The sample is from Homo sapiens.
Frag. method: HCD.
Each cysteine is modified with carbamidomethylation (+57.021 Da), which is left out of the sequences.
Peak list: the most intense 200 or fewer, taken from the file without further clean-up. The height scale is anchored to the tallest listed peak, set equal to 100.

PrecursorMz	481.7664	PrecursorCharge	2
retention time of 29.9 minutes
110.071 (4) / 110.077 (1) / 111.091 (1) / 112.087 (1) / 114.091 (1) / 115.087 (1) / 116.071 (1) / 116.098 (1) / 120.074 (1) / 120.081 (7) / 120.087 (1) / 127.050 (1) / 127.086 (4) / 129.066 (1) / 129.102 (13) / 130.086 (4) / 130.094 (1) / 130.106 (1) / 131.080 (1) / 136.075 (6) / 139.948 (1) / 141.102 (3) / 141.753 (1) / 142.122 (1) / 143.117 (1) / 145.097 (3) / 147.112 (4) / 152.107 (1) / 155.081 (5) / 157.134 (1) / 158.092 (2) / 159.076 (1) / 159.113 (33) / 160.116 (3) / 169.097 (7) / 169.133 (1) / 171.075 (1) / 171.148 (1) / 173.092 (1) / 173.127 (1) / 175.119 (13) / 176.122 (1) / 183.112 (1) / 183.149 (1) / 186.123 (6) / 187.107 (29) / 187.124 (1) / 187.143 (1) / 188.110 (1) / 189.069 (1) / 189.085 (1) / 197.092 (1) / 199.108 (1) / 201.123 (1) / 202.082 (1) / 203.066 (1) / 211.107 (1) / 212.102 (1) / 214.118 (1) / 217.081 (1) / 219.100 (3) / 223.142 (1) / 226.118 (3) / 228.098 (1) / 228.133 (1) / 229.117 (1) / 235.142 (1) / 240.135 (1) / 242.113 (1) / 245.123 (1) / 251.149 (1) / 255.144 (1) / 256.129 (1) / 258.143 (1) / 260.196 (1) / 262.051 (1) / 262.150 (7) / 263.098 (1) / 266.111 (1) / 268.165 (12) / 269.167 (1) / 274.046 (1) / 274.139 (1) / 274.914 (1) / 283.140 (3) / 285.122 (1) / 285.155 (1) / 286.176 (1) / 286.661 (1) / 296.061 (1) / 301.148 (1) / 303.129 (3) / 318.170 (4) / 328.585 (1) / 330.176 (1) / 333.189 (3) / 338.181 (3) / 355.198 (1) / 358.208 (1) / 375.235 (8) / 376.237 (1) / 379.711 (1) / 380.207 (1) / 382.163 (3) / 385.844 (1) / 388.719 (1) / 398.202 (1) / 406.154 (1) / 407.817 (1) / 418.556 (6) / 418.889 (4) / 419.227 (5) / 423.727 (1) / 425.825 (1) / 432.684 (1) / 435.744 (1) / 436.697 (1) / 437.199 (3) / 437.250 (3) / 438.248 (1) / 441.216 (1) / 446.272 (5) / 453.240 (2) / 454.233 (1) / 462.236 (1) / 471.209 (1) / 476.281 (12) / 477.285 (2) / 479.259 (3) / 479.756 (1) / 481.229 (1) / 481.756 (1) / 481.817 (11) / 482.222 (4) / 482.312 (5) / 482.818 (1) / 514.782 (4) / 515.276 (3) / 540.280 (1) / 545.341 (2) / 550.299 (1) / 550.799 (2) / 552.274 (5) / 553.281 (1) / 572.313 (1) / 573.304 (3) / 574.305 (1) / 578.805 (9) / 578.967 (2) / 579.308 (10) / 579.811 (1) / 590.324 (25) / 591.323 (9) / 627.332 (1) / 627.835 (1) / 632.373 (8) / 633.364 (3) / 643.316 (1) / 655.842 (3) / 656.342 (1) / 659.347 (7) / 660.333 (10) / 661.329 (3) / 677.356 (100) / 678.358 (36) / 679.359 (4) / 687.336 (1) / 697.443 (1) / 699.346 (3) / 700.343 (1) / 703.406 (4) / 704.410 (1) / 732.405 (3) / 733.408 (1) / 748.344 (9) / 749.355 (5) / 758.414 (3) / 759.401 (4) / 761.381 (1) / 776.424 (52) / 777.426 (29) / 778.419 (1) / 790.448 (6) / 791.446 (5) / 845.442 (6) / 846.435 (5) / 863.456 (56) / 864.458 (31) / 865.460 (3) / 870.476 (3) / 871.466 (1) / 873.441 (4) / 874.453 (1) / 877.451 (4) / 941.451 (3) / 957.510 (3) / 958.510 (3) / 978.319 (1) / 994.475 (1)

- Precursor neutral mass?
  Evaluating 2 × (m/z − 1.00728) gives 961.518 Da.

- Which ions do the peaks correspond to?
  175.119 y1 +R
262.150 y2 +S
375.235 y3 +I
476.281 y4 +T
590.324 y5 +N
677.356 y6 +S
776.424 y7 +V
388.719 y7++
863.456 y8 +S
187.107 b2 +VS
286.176 b3 +V
158.092 y1-NH3
245.123 y2-NH3
358.208 y3-NH3
572.313 y5-H2O
286.661 y5-H2O++
659.347 y6-H2O
660.333 y6-NH3
330.176 y6-H2O++
758.414 y7-H2O
759.401 y7-NH3
379.711 y7-H2O++
845.442 y8-H2O
169.097 b2-H2O
268.165 b3-H2O
355.198 b4-H2O
159.113 a2
173.127 int. IS-CO
183.112 int. IS-H2O
201.123 int. IS
202.082 int. SN
256.129 int. SVS-H2O
274.139 int. SVS
283.140 int. VSN-H2O
301.148 int. VSN
303.129 int. SNT
112.087 Imm-R-NH3
160.116 a2 13C
176.122 y1 13C
188.110 b2 13C
269.167 b3-H2O 13C
376.237 y3 13C
477.285 y4 13C
591.323 y5 13C
678.358 y6 13C
679.359 y6 13C2
777.426 y7 13C
864.458 y8 13C
865.460 y8 13C2

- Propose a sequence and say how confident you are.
  VSVSNTISR - 99%